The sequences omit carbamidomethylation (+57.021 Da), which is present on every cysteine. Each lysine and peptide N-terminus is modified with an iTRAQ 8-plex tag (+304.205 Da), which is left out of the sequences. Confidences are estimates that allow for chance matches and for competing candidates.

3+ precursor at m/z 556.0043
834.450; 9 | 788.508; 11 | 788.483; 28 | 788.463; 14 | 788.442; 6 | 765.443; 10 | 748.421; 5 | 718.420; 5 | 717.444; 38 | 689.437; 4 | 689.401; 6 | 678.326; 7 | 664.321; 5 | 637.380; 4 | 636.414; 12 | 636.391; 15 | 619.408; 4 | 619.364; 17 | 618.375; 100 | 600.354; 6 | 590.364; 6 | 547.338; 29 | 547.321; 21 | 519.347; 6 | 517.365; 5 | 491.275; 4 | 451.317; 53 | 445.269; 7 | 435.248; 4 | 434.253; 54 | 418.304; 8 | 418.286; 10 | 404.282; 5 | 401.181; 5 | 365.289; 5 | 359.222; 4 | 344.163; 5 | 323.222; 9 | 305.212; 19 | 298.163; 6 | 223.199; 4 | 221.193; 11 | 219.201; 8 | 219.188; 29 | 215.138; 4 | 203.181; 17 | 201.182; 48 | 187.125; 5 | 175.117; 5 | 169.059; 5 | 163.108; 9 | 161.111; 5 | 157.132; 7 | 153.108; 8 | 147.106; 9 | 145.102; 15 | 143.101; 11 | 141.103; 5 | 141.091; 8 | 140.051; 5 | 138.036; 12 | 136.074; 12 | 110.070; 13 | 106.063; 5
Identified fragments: 451.317 [y1 +K]; 636.391 [y3 +GQ]; 765.443 [y4 +E]; 434.253 [b1 +E]; 547.338 [b2 +L]; 618.375 [b3 +A]; 717.444 [b4 +V]; 788.483 [b5 +A]; 619.364 [y3-NH3]; 748.421 [y4-NH3]; 519.347 [a2]; 305.212 [tag ion]
Best candidate: ELAVAIEGQK (prob. 99%)
Modified residues: only the fixed ones | Chemical formula: C60[13C]14H128N18[15N]2O22 | Calculated mass: 1664.9922 Da | Matched intensity: 45% | Backbone bonds with an ion: 8 of 9 | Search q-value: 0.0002 | Measured neutral mass: 1664.991 Da | Order not fixed by the main ion series: G8-Q9

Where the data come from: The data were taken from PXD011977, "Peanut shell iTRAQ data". The sample is from Arachis hypogaea. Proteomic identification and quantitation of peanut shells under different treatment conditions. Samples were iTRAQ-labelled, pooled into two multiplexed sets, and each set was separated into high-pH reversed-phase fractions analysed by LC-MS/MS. Recorded for this sample: run type: fraction series; material: shell; extract: high-pH reversed-phase peptide fraction; itraq channels: mixed treatment conditions. Protein cleavage by trypsin. Data acquired on TripleTOF 5600.